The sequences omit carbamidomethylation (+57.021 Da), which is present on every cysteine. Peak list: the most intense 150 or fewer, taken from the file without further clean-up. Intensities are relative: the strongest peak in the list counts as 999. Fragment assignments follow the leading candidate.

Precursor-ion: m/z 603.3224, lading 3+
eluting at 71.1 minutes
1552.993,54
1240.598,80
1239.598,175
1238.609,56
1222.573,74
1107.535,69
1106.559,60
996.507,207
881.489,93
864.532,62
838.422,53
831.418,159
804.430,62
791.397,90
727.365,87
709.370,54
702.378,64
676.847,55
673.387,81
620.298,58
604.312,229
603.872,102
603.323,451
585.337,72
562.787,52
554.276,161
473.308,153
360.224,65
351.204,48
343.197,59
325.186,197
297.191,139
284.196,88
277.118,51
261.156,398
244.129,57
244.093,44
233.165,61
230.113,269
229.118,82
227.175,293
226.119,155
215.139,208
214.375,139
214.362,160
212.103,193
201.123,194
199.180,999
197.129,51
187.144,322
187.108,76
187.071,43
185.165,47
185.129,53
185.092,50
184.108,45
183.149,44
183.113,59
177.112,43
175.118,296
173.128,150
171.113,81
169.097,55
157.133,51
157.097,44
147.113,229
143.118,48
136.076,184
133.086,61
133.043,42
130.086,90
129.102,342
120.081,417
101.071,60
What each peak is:
147.113 → y1
261.156 → y2
360.224 → y3
473.308 → y4
673.387 → y6
881.489 → y8
996.507 → y9
562.787 → y10++
1239.598 → y11
620.298 → y11++
676.847 → y12++
727.365 → y13++
791.397 → y15++
227.175 → b2
284.196 → b3
831.418 → b16++
129.102 → y1-H2O
130.086 → y1-NH3
244.129 → y2-NH3
343.197 → y3-NH3
1106.559 → y10-H2O
1107.535 → y10-NH3
554.276 → y10-NH3++
1222.573 → y11-NH3
199.180 → a2
603.323 → parent+++
143.118 → internal LG-CO
171.113 → internal LG
187.071 → internal N(+0.98)A
187.144 → internal TI-CO
197.129 → internal TI-H2O
201.123 → internal ID-CO
212.103 → internal GAT-H2O
215.139 → internal TI
229.118 → internal ID
230.113 → internal GAT
244.093 → internal DQ
101.071 → imm. Q
1240.598 → y11 iso1
What it could be: {"ILGATIDQN(+0.98)AHAELVNK": 0.98}
Mods: deamidation on N9 | Mass error: -1.2 ppm | Matched intensity: 65% | Cleavages seen: 13 of 16 | Measured neutral mass: 1806.945 Da

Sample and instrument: The proteins were cleaved with trypsin. Run on Q Exactive HF.